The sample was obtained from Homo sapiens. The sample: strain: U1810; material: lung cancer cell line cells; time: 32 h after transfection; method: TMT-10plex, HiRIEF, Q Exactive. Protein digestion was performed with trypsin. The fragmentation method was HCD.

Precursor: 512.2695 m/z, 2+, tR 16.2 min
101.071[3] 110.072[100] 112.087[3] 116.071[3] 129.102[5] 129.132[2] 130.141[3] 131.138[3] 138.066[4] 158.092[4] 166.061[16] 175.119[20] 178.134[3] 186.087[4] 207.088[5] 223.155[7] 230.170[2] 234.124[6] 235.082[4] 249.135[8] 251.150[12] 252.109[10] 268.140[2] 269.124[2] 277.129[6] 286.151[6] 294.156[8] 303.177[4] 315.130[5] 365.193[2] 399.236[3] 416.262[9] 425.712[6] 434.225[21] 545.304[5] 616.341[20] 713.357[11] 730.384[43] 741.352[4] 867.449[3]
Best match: [Carbamyl]-IHNAELQR, 99%
Elemental formula: C42H70N16O14
Calculated monoisotopic mass: 1022.5257 Da
Intensity explained: 76%
Source protein: Aspartate--tRNA ligase, mitochondrial (DARS2, Q6PI48)
Location: 543-550
Taxon: Homo sapiens
Measured neutral mass: 1022.524 Da
Stretches of unproven order: none
Peak identities: 175.119 y1, 303.177 y2, 416.262 y3, 545.304 y4, 616.341 y5, 730.384 y6, 867.449 y7, 434.225 y7^2, 294.156 b2, 158.092 y1-NH3, 286.151 y2-NH3, 399.236 y3-NH3, 713.357 y6-NH3, 425.712 y7-NH3^2, 129.102 a1, 186.087 int. NA, 252.109 int. HN, 315.130 int. NAE, 101.071 Q immonium, 110.072 H immonium, 112.087 R-NH3 immonium